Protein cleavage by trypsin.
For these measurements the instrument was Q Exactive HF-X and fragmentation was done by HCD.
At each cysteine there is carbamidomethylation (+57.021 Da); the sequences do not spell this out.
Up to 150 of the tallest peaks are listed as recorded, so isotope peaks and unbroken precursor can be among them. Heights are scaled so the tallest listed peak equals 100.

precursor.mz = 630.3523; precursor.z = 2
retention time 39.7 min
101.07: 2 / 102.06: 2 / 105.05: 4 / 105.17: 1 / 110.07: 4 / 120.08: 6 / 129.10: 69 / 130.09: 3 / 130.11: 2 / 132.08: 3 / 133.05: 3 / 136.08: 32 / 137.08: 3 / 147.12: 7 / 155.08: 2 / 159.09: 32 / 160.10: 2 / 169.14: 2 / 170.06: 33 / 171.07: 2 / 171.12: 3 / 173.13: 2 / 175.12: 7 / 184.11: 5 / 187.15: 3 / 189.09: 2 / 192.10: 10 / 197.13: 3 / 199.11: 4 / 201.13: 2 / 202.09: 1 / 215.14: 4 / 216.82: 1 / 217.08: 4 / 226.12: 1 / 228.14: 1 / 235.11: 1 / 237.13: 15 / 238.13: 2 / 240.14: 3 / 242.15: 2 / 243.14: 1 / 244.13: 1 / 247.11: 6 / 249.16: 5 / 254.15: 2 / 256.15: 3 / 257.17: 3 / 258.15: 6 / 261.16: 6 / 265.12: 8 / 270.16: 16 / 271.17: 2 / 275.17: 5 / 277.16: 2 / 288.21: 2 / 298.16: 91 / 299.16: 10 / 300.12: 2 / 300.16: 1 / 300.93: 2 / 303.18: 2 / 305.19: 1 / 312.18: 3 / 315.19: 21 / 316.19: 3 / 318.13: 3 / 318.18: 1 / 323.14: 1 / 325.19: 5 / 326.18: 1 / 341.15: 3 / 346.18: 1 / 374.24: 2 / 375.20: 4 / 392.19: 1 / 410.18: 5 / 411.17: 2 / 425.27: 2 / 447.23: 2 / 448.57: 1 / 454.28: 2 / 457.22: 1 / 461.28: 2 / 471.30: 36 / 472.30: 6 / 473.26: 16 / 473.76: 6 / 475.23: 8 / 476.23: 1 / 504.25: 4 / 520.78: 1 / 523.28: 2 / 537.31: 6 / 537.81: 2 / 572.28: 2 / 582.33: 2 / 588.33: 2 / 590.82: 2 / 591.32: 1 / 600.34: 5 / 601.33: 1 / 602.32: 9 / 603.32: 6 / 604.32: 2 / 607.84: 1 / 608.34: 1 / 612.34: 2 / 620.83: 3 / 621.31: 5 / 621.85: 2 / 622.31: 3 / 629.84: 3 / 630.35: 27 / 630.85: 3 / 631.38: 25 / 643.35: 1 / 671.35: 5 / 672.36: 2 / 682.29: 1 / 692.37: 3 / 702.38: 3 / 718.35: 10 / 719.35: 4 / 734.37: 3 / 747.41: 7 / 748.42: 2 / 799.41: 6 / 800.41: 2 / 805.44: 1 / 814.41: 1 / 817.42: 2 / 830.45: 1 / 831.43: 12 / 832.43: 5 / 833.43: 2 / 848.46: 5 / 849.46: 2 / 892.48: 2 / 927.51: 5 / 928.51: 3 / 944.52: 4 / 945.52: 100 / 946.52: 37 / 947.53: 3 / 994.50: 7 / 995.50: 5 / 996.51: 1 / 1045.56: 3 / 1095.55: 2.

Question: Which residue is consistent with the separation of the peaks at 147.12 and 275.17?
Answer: The gap comes to 128.05. The residue that fits is glutamine (Q), residue mass 128.06.

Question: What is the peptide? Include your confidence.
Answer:
  WKPTFEPVQK: 99%

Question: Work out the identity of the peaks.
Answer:
  147.12 y1
  275.17 y2
  374.24 y3
  471.30 y4
  600.34 y5
  747.41 y6
  848.46 y7
  945.52 y8
  473.26 y8 2+
  537.31 y9 2+
  315.19 b2
  129.10 y1-H2O
  130.09 y1-NH3
  257.17 y2-H2O
  258.15 y2-NH3
  582.33 y5-H2O
  830.45 y7-H2O
  831.43 y7-NH3
  927.51 y8-H2O
  298.16 b2-NH3
  630.35 p 2+
  169.14 PV-CO internal
  171.12 PT-CO internal
  197.13 PV internal
  199.11 PT internal
  228.14 VQ internal
  325.19 PVQ internal
  346.18 PTF internal
  475.23 PTFE internal
  572.28 PTFEP internal
  671.35 PTFEPV internal
  101.07 imm. Q
  102.06 imm. E
  120.08 imm. F
  159.09 imm. W
  130.11 y1-H2O isotope
  160.10 imm. W isotope
  299.16 b2-NH3 isotope
  316.19 b2 isotope
  472.30 y4 isotope
  473.76 y8 2+ isotope
  476.23 PTFE internal isotope
  537.81 y9 2+ isotope
  672.36 PTFEPV internal isotope
  748.42 y6 isotope
  832.43 y7-NH3 isotope
  833.43 y7-NH3 2nd isotope
  928.51 y8-H2O isotope
  946.52 y8 isotope
  947.53 y8 2nd isotope

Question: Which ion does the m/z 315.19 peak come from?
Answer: For m/z 315.19, the assignment is b2: the first 2 residues (WK), charge 1+.